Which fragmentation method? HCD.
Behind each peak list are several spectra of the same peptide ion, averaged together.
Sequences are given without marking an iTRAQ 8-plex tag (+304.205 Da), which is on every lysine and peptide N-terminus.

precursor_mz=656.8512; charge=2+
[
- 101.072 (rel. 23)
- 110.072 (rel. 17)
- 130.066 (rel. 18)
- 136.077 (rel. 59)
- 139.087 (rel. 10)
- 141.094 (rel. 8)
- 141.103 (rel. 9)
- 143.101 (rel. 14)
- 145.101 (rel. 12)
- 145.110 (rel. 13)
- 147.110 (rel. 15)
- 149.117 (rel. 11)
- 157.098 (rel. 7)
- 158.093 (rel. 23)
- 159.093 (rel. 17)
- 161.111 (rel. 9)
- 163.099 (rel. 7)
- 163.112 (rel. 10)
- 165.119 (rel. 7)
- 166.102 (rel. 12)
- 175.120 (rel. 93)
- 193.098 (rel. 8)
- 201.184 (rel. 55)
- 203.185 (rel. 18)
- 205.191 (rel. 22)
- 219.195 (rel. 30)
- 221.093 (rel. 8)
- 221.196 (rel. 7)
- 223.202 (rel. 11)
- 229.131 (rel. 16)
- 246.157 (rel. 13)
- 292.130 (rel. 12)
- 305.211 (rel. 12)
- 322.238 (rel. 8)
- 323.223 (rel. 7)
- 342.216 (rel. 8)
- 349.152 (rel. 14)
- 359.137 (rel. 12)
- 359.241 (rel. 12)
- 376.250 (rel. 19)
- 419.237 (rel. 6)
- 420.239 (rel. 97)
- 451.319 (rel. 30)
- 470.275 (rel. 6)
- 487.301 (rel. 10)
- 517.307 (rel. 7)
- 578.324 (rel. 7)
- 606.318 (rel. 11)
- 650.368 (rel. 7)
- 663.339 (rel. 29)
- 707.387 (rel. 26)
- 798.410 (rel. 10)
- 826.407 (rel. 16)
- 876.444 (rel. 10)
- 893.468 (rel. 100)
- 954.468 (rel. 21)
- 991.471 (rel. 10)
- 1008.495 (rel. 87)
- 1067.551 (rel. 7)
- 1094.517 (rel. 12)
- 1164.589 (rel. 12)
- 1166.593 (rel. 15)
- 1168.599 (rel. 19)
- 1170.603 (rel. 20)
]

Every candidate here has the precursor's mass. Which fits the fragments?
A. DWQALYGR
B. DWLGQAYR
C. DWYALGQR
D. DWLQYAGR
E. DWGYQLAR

Candidate E, DWGYQLAR. Number of matched b and y ions: 5 for A, 5 for B, 5 for C, 5 for D and 13 for E.

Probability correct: 0.99
Fragment annotation:
- 101.072: imm. Q
- 136.077: imm. Y
- 158.093: y(1)-NH3
- 159.093: imm. W
- 175.120: y(1)
- 193.098: int. GY-CO
- 221.093: int. GY
- 229.131: y(2)-NH3
- 246.157: y(2)
- 292.130: int. YQ
- 305.211: whole tag
- 342.216: y(3)-NH3
- 349.152: int. GYQ
- 359.241: y(3)
- 420.239: b(1)
- 470.275: y(4)-NH3
- 487.301: y(4)
- 578.324: a(2)
- 606.318: b(2)
- 650.368: y(5)
- 663.339: b(3)
- 707.387: y(6)
- 798.410: a(4)
- 826.407: b(4)
- 876.444: y(7)-NH3
- 893.468: y(7)
- 954.468: b(5)
- 1067.551: b(6)